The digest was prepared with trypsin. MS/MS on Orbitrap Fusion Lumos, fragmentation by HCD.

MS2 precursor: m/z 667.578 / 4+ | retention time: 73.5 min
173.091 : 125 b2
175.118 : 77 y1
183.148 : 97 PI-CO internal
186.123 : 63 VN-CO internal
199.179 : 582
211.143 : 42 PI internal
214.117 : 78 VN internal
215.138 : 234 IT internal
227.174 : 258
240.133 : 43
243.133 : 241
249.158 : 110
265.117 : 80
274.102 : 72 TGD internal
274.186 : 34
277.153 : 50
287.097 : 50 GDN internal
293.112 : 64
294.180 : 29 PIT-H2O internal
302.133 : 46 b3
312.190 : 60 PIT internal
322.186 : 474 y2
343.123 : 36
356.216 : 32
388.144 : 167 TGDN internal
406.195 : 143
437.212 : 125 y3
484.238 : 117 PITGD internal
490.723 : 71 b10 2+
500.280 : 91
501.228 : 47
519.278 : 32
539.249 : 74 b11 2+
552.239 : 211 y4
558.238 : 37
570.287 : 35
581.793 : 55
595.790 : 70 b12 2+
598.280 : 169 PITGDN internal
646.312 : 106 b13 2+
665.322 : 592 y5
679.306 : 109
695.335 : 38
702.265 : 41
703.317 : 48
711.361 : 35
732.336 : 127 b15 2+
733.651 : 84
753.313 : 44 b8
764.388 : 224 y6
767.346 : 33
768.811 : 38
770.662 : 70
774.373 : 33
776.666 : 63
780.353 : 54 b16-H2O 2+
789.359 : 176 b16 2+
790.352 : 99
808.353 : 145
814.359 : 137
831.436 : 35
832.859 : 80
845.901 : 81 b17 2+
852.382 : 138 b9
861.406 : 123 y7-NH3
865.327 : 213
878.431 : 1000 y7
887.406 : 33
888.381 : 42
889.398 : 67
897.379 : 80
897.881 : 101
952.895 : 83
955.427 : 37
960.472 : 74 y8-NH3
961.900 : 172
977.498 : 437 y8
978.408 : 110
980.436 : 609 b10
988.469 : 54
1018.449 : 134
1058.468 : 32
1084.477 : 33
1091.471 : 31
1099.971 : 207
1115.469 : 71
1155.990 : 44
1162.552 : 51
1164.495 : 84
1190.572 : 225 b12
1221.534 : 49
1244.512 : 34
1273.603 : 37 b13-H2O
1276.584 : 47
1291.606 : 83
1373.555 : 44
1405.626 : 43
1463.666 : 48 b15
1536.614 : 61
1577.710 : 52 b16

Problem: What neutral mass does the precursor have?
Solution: Neutral mass: 2666.283 Da; formula: (m/z − 1.00728) × 4.

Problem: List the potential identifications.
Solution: TAEGGAEHVQPITGDNIVNVLDDFR - almost certain, 99%

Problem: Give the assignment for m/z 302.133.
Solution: The ion at m/z 302.133 is b3, corresponding to the first 3 residues (TAE), charge 1+.

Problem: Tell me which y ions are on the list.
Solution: y1, y2, y3, y4, y5, y6, y7 and y8.